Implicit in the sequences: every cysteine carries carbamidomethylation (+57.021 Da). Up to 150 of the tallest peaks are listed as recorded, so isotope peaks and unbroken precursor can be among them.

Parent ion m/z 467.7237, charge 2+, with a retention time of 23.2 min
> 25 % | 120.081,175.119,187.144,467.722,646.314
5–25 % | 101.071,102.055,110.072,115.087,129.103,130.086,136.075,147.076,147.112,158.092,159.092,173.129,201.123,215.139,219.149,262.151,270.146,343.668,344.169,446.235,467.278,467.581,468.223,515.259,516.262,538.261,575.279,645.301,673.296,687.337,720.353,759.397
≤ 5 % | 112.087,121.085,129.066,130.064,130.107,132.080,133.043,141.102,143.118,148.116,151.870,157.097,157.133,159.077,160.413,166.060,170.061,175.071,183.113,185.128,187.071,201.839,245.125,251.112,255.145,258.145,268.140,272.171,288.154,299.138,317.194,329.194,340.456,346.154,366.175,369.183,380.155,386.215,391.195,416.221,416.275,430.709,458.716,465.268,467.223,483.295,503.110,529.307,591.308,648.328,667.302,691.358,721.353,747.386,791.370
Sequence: (-17.03)-QREFESR
Confidence: 0.99
Precursor mass error: +2.6 ppm
Explained intensity: 38%
Bonds covered: 5 of 6
Organism: Homo sapiens
Order not fixed by the main ion series: Q1-R2
Fragment assignments: 101.071: Q immonium | 102.055: E immonium | 112.087: R-NH3 immonium | 120.081: F immonium | 121.085: F immonium+i | 158.092: y1-NH3 | 175.119: y1 | 245.125: y2-NH3 | 251.112: b2-NH3 | 262.151: y2 | 268.140: b2 | 369.183: a3 | 380.155: b3-NH3 | 391.195: y3 | 458.716: precursor-H2O^2 | 467.722: precursor^2 | 468.223: precursor^2+i | 538.261: y4 | 645.301: a5 | 667.302: y5 | 673.296: b5

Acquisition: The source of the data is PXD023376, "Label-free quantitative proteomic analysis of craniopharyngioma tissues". This sample is of Homo sapiens origin. The sample: material: tumor tissue; clinical group: adamantinomatous craniopharyngioma. The protein sample was treated with trypsin for digestion. For these measurements the instrument was Q Exactive Plus and fragmentation was done by HCD.